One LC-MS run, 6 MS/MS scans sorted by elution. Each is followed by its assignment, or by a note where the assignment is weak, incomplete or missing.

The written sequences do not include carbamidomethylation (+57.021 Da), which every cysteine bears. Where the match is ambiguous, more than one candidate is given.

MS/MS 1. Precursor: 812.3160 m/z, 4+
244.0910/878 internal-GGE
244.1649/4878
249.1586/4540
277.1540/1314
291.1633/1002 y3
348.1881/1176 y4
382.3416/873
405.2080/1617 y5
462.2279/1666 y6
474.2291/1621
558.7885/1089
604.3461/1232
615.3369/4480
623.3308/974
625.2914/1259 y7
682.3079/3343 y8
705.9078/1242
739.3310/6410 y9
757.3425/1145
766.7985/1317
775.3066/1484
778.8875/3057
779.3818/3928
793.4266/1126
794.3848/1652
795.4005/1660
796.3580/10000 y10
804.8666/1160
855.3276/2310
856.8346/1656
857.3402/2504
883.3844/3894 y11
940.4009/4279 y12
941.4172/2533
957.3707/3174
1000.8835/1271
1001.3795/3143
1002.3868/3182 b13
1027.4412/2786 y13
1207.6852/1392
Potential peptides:
1. GSGGSHGGGSGFGGESGGSY(+79.97)GGGEEASGSGGGYGGGSGK [0.25]
2. GSGGSHGGGSGFGGESGGS(+79.97)YGGGEEASGSGGGYGGGSGK [0.20]
3. GSGGSHGGGSGFGGES(+79.97)GGSYGGGEEASGSGGGYGGGSGK [0.20]
4. GSGGSHGGGS(+79.97)GFGGESGGSYGGGEEASGSGGGYGGGSGK [0.10]
5. none of these [0.25]
Neutral mass: 3245.235 Da

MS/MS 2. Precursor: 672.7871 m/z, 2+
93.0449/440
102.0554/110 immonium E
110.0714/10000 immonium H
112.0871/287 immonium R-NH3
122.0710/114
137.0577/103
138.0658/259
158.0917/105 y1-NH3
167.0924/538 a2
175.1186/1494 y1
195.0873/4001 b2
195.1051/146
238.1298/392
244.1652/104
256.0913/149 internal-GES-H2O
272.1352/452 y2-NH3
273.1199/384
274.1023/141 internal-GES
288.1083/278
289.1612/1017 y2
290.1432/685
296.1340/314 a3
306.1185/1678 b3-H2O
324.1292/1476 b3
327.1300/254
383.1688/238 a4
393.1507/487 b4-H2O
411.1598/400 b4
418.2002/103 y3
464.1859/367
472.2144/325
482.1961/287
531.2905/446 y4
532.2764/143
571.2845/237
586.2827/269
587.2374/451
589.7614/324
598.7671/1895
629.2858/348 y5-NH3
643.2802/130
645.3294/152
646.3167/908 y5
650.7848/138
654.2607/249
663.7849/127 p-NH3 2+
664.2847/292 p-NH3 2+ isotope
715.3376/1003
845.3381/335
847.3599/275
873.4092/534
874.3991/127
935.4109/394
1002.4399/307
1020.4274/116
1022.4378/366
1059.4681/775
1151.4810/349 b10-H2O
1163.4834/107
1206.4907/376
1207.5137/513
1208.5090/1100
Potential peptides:
1. HGESTWN(+0.98)LENR picked at isotope +1 [0.25]
2. HGESTWN(+0.98)LEN(+0.98)R [0.10]
3. HGESTWNLEN(+0.98)R picked at isotope +1 [0.05]
4. none of these [0.60]
Neutral mass: 1343.560 Da (M+1 peak)

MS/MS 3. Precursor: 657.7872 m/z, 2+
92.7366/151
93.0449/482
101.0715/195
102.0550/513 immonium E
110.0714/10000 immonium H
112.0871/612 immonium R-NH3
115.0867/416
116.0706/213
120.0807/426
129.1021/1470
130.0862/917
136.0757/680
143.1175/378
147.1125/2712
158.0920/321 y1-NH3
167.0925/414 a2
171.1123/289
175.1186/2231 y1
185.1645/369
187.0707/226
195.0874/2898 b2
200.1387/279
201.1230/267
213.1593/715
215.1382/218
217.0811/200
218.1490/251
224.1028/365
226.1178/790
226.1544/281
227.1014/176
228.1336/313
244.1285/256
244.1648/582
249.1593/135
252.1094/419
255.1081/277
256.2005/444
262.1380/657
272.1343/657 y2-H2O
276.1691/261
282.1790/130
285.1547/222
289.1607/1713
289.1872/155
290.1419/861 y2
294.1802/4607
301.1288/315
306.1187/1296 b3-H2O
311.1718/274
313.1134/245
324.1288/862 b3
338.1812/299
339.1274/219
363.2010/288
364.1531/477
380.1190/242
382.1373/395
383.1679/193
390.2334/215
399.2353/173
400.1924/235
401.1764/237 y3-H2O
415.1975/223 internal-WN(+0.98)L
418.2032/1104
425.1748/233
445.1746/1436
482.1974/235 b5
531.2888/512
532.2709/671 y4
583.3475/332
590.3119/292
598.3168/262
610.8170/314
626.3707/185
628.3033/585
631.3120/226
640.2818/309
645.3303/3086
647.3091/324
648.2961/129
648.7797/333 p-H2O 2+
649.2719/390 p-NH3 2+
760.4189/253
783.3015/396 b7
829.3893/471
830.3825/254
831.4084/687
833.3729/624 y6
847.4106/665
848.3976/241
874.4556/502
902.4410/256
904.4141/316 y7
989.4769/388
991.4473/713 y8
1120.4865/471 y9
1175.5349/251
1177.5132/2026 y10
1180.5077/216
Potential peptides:
1. HGESAWN(+0.98)LEN(+0.98)R [0.99]
Error: -2.9 ppm; Neutral mass: 1313.560 Da

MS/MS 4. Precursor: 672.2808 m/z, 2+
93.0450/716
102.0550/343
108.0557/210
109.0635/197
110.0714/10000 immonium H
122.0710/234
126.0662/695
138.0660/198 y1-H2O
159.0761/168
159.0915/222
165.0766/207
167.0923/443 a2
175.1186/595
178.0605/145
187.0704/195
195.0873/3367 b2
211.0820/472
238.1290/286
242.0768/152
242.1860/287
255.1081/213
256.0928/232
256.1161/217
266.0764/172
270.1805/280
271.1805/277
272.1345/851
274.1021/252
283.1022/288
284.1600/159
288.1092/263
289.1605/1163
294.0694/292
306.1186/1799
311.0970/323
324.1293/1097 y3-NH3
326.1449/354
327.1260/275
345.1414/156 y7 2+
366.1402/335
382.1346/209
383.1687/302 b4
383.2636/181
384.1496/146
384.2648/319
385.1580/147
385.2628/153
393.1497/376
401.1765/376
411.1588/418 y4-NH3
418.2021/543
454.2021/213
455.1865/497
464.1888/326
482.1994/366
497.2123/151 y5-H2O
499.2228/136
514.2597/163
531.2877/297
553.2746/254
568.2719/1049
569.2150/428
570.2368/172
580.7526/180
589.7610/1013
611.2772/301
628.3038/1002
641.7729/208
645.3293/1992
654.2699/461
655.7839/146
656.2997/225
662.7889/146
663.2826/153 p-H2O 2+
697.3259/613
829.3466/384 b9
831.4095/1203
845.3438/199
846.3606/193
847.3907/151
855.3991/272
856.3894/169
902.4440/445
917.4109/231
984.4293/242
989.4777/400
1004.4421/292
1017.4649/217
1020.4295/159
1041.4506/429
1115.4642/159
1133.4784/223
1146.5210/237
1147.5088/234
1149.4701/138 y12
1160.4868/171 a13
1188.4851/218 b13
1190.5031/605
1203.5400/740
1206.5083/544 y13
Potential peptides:
1. HGSTSGQSSSSGQH [0.55]
2. none of these [0.45]
Neutral mass: 1342.547 Da

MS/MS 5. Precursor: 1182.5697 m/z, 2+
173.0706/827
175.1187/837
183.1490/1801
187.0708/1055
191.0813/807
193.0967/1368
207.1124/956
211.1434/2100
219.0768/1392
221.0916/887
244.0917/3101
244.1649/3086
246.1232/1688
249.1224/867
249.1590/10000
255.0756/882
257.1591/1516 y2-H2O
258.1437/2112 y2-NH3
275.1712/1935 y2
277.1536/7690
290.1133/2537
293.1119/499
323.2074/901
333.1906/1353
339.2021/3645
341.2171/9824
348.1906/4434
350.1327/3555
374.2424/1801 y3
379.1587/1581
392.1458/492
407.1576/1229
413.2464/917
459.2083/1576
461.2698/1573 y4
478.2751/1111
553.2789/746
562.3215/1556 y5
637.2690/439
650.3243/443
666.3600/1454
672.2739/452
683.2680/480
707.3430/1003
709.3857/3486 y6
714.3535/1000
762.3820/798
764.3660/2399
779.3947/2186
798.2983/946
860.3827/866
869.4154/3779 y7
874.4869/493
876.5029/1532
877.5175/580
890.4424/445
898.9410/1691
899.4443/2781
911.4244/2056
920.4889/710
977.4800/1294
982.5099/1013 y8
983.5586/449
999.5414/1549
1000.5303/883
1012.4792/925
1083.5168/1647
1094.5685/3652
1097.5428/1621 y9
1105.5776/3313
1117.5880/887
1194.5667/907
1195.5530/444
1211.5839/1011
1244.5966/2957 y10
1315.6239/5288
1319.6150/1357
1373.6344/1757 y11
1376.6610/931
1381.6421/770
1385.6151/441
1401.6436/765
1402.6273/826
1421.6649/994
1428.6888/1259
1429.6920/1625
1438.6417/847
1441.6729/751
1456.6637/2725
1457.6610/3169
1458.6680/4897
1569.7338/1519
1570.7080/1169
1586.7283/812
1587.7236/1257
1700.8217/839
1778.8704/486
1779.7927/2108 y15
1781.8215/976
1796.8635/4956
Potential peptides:
1. GGQALRDAGYEFDICFTSVQK picked at isotope +2 [0.60]
2. GGQ(+0.98)ALRDAGYEFDICFTSVQK picked at isotope +1 [0.30]
Neutral mass: 2363.125 Da (M+2 peak)

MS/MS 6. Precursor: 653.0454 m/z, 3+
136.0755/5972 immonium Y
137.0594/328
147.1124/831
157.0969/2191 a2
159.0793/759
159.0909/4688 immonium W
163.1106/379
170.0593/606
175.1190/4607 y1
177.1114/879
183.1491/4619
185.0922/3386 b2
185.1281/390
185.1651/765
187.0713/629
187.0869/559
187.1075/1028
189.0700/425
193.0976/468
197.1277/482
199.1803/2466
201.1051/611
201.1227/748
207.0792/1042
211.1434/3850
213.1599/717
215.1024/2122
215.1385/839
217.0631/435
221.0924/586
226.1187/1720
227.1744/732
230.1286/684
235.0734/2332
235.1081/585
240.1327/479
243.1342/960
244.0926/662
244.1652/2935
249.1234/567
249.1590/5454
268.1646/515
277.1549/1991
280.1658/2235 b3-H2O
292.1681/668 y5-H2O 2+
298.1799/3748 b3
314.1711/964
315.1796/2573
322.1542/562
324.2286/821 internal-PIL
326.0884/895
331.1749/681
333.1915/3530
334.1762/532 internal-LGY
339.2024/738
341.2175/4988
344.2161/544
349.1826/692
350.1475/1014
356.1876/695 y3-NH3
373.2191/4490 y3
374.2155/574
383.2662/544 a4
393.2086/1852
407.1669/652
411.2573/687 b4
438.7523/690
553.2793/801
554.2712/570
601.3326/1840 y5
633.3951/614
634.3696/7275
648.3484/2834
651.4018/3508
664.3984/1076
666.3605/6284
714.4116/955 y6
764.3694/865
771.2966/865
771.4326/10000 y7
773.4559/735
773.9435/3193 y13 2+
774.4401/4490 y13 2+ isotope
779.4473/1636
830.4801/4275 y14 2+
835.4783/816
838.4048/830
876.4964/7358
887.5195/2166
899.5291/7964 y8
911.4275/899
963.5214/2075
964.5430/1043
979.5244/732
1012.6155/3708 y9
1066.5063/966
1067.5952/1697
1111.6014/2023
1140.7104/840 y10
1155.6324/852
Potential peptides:
1. SPILGYWKIKGLVQ(+0.98)PTR [0.98]
Error: -2.7 ppm; Neutral mass: 1956.114 Da

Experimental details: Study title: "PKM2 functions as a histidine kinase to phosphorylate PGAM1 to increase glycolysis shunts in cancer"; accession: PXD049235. Biological source: Homo sapiens. The sample: strain: A549; material: cells; extract: PGAM1 immunoprecipitate, in-gel digest. The sample was digested using trypsin. The instrument was Q Exactive HF, and the fragmentation method was HCD.